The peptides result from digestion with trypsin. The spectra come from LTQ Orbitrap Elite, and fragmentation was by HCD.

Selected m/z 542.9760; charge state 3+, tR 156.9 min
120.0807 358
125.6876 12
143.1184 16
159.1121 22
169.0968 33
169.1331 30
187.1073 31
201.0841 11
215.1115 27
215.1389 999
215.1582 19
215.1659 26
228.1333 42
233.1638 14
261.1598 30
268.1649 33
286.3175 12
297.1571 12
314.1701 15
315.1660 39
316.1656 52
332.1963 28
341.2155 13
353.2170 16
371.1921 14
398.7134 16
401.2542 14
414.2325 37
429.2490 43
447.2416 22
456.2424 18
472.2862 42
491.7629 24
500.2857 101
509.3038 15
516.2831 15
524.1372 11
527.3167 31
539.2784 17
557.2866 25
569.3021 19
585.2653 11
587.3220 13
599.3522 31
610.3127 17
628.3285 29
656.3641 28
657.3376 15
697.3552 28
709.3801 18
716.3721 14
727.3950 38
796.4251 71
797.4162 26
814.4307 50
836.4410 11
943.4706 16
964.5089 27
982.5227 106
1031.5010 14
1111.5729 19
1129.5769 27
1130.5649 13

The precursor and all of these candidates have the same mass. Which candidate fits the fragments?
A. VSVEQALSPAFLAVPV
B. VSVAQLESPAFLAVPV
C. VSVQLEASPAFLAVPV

Candidate C: VSVQLEASPAFLAVPV. Ion types: b and y; matched: 6 for A, 6 for B and 9 for C.

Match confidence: 0.99
Marked peaks: immonium F = 120.08, a2 = 159.11, b2-18 = 169.10, b2 = 187.11, y2 = 215.14, internal VQ = 228.13, internal FL-28 = 233.16, internal FL = 261.16, b3-18 = 268.16, internal SVQ-18 = 297.16, internal LEA = 314.17, internal SVQ = 315.17, internal PAF = 316.17, internal AFL = 332.20, internal VQL = 341.22, internal QLE = 371.19, b4 = 414.23, internal PAFL = 429.25, internal PAFLA = 500.29, b5-18 = 509.30, b5 = 527.32, internal PAFLAV = 599.35, b6 = 656.36, b7-18 = 709.38, b7 = 727.40, b8-18 = 796.43, b8-17 = 797.42, b8 = 814.43, b10-18 = 964.51, b10 = 982.52, b11-18 = 1111.57, b11 = 1129.58